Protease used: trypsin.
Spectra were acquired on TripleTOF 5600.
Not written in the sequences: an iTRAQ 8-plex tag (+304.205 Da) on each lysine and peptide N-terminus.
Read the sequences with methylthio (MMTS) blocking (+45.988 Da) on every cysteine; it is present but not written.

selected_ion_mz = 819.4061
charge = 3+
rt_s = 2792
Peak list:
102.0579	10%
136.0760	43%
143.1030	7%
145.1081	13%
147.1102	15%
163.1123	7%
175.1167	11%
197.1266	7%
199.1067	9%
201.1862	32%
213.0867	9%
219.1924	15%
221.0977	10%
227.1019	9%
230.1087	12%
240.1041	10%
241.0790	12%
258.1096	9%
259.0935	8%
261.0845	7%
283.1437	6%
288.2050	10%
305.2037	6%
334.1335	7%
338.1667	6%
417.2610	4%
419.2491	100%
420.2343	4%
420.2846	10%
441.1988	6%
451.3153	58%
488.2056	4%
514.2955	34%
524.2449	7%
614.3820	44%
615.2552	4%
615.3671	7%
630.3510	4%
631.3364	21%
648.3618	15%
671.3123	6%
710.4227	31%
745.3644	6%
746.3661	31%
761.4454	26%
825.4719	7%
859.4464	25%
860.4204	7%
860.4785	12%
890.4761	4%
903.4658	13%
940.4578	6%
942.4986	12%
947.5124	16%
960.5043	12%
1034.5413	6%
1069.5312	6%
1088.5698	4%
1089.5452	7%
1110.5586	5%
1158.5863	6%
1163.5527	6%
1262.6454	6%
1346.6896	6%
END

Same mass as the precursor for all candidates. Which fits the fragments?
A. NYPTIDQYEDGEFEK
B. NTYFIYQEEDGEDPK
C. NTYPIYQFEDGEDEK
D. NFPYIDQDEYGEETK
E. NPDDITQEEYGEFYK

The peptide is NPDDITQEEYGEFYK (E). The counts of b and y ions that match are 2 for A, 2 for B, 2 for C, 2 for D and 12 for E.

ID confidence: firm, 99%
Explained peaks:
  136.08 Imm-Y
  213.09 internal PD
  258.11 internal QE
  259.09 internal EE
  419.25 b1
  441.20 internal PDDI
  451.32 y1
  614.38 y2
  631.34 b3
  746.37 b4
  761.45 y3
  859.45 b5
  890.48 y4
  942.50 b6-H2O
  947.51 y5
  960.50 b6
  1088.57 b7
  1110.56 y6